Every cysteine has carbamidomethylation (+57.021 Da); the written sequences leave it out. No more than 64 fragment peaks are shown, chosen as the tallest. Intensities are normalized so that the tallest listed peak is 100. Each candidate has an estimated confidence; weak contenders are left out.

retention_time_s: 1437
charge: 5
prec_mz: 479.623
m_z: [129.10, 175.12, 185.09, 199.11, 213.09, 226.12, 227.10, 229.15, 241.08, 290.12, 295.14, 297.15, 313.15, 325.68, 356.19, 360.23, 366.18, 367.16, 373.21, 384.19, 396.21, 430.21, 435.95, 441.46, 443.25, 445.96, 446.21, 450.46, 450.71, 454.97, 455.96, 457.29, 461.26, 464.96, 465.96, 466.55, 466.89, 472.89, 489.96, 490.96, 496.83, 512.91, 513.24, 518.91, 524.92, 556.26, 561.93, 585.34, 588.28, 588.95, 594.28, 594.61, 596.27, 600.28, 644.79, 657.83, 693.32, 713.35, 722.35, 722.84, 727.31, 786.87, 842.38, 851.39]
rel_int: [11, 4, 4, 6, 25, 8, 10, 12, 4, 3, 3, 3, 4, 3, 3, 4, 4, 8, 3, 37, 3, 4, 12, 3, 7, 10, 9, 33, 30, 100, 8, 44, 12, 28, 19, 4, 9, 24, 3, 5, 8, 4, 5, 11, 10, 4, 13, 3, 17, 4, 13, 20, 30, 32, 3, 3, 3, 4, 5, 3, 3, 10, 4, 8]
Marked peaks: 175.12 = y1 | 185.09 = b2 | 229.15 = y4++ | 295.14 = b3-H2O | 297.15 = int. PQA | 313.15 = b3 | 356.19 = a4 | 360.23 = y3 | 366.18 = b4-H2O | 367.16 = b4-NH3 | 384.19 = b4 | 457.29 = y4 | 524.92 = y13+++ | 585.34 = y5 | 596.27 = b6 | 600.28 = y15+++ | 657.83 = y11++ | 693.32 = b7 | 713.35 = y12-H2O++ | 722.35 = y12++ | 786.87 = y13++ | 851.39 = y14++
Best match: SPQAPDPEEEENRDSQQPGKR (high, 99%)
Modified residues: none
Calculated monoisotopic mass: 2393.0844 Da
Intensity explained: 32%
Cleavages seen: 12 of 20
Source protein: Fanconi anemia group E protein (FANCE, Q9HB96)
Residues: 180-200
Protein's organism: Homo sapiens
Neutral mass: 2393.079 Da
Residues whose order the peaks leave open: S1-P2, P5-D6, E11-Q16, G19-K20

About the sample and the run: Source species: Homo sapiens. Proteolytic enzyme: trypsin. Fragmentation used: HCD.